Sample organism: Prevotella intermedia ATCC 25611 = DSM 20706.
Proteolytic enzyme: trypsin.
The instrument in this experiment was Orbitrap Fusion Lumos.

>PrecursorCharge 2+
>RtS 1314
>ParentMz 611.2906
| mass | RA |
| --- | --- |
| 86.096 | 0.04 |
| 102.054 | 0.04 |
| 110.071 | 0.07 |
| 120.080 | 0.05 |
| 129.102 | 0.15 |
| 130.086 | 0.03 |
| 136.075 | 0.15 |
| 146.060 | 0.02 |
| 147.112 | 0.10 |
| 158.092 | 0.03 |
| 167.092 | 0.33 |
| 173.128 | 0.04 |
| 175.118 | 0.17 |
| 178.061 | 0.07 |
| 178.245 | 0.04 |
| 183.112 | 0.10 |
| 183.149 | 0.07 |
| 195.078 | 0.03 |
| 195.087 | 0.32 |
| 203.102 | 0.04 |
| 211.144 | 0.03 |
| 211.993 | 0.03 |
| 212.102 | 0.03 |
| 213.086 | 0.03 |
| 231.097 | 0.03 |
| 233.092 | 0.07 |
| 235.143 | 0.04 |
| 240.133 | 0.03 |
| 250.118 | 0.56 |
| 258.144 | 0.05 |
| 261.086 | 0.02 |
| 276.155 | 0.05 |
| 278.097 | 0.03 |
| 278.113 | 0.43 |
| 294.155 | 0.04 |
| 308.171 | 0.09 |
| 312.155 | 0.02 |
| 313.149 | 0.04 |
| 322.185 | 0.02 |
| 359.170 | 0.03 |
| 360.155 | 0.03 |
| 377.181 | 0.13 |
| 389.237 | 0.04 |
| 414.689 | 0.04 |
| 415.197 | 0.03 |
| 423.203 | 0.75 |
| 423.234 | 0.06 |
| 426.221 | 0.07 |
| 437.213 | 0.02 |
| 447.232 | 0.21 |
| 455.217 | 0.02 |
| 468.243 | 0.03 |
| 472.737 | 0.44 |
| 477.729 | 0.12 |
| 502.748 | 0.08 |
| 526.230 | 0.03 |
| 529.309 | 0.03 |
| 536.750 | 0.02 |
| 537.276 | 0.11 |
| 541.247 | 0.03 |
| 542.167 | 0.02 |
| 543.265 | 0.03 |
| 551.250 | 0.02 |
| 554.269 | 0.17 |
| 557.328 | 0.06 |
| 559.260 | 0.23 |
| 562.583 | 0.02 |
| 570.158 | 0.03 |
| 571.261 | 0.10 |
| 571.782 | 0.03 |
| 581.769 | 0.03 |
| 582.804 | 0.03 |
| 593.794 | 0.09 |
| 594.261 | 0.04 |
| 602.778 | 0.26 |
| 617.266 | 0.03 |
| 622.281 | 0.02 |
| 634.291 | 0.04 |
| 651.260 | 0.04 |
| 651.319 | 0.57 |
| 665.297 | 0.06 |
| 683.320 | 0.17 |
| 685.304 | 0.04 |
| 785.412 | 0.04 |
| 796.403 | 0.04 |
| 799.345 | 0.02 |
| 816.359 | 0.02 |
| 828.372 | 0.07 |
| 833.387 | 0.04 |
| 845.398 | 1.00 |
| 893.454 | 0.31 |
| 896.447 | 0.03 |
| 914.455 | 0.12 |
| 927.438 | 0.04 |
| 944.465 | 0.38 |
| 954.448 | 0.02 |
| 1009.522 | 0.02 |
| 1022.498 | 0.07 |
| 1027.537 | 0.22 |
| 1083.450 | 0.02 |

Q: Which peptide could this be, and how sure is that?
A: NYVH(+57.02)NNTFR
Estimated probability: 0.90

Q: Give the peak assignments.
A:
- 175.118: y1+
- 322.185: y2+
- 423.234: y3+
- 537.276: y4+
- 651.319: y5+
- 845.398: y6+
- 423.203: y6++
- 944.465: y7+
- 472.737: y7++
- 554.269: y8++
- 278.113: b2+
- 377.181: b3+
- 571.261: b4+
- 685.304: b5+
- 799.345: b6+
- 158.092: y1-NH3+
- 634.291: y5-NH3+
- 828.372: y6-NH3+
- 414.689: y6-NH3++
- 927.438: y7-NH3+
- 261.086: b2-NH3+
- 359.170: b3-H2O+
- 360.155: b3-NH3+
- 250.118: a2+
- 543.265: a4+
- 602.778: p-NH3++
- 294.155: int. VH(+57.02)
- 110.071: immonium H
- 120.080: immonium F
- 136.075: immonium Y

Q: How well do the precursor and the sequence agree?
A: The m/z calculates to 611.2916, so the error is -1.7 ppm.